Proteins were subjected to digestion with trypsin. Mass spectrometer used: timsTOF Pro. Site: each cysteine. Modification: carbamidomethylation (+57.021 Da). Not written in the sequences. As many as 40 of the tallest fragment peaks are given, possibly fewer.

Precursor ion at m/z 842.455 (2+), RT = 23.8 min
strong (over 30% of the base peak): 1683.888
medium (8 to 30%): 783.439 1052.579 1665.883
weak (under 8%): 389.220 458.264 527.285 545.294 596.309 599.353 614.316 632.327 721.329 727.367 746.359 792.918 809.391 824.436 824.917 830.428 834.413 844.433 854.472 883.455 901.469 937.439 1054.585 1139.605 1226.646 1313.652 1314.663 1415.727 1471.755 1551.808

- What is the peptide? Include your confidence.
  VLGTSSSPTAPSPLVDR [high, 99%]

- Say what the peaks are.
  1683.888 parent, 1052.579 y10, 783.439 y7, 614.316 b7-18, 901.469 b10, 1139.605 y11, 632.327 b7, 1471.755 y15, 1226.646 y12, 883.455 b10-18, 854.472 y8, 830.428 b9, 389.220 y3, 792.918 y16^2+, 527.285 b6-18, 727.367 y15-18^2+, 599.353 y5, 458.264 b5, 545.294 b6, 1313.652 y13